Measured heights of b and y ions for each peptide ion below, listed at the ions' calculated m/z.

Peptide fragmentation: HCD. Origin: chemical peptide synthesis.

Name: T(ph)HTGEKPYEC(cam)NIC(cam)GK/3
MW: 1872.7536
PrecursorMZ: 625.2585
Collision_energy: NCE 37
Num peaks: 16
147.113 450 y1
204.134 629 y2
364.165 999 y3
477.249 210 y4
570.744 200 y9(2+)
591.292 230 y5
634.792 100 y10(2+)
727.824 80 y12(2+)
734.287 60 b6
751.323 589 y6
778.348 270 y13(2+)
880.365 599 y7
994.403 50 b8
1043.428 380 y8
1123.446 70 b9
1140.481 619 y9

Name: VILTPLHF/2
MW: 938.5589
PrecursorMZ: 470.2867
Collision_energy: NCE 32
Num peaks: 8
166.086 290 y1
213.160 460 b2
303.145 999 y2
416.229 80 y3
513.282 889 y4
614.330 320 y5
727.414 410 y6
840.498 60 y7

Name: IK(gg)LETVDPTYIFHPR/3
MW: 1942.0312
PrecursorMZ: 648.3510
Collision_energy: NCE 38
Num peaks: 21
175.119 200 y1
205.119 50 y3(2+)
272.172 609 y2
278.653 60 y4(2+)
356.229 280 b2
409.231 370 y3
416.727 50 y6(2+)
469.313 170 b3
515.777 110 y8(2+)
556.299 999 y4
598.356 100 b4
669.383 899 y5
699.404 250 b5
798.472 150 b6
832.446 919 y6
913.499 230 b7
915.481 40 y14(2+)
933.494 519 y7
1030.547 829 y8
1111.599 40 b9
1145.574 180 y9

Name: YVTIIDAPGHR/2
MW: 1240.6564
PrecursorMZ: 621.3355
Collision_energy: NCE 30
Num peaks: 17
175.119 110 y1
263.139 490 b2
364.187 400 b3
369.199 30 y3
383.204 90 y7(2+)
439.746 50 y8(2+)
466.252 390 y4
477.271 80 b4
490.270 160 y9(2+)
537.289 629 y5
539.804 30 y10(2+)
590.355 20 b5
652.316 749 y6
765.400 999 y7
878.484 340 y8
979.532 819 y9
1078.600 30 y10

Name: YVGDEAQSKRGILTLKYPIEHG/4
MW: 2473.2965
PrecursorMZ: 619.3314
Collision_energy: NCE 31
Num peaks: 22
213.098 133 y2
263.139 173 b2
276.642 27 y5(2+)
342.141 53 y3
422.222 13 y7(2+)
473.253 40 b13(3+)
529.287 13 y9(2+)
544.630 13 b15(3+)
552.278 146 y5
585.830 13 y10(2+)
614.019 40 y16(3+)
637.699 27 y17(3+)
680.713 93 y18(3+)
715.341 120 y6
719.055 53 y19(3+)
738.062 999 y20(3+)
771.085 146 y21(3+)
843.436 40 y7
856.496 27 y15(2+)
880.489 27 b16(2+)
920.526 13 y16(2+)
956.520 27 y8

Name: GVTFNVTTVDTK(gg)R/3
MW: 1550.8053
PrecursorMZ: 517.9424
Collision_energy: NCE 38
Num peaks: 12
157.097 290 b2
175.119 200 y1
258.145 110 b3
317.169 40 y4(2+)
417.257 80 y2
518.305 689 y3
633.331 959 y4
732.400 490 y5
833.448 699 y6
934.495 999 y7
1033.564 230 y8
1147.607 180 y9